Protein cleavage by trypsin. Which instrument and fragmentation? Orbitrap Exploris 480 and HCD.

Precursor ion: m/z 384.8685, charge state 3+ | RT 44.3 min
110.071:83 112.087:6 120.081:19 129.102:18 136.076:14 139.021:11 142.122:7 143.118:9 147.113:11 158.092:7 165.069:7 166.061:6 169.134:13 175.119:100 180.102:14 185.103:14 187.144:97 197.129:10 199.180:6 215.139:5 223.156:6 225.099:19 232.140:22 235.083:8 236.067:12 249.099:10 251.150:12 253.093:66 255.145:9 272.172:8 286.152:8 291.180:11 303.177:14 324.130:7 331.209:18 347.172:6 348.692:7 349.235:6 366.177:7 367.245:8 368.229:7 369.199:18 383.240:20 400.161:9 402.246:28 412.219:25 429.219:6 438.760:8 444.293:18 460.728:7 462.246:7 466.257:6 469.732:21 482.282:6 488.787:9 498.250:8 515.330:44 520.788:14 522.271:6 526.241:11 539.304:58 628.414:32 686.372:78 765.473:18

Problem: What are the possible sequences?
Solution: TIDHFGLHGR (99%)

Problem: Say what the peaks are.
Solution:
110.07: H immonium
112.09: R-NH3 immonium
120.08: F immonium
158.09: y1-NH3
175.12: y1
185.10: y3++
187.14: a2
197.13: b2-H2O
215.14: b2
223.16: int. LH-CO
225.10: int. DH-CO
232.14: y2
251.15: int. LH
253.09: int. DH
366.18: int. IDH
369.20: y3
400.16: int. DHF
412.22: y7++
460.73: y8-H2O++
469.73: y8++
482.28: y4
539.30: y5
686.37: y6

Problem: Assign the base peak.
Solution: m/z 175.119 is labelled y1, which refers to the last residue (R), charge 1+.

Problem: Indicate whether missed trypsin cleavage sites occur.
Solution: No, none.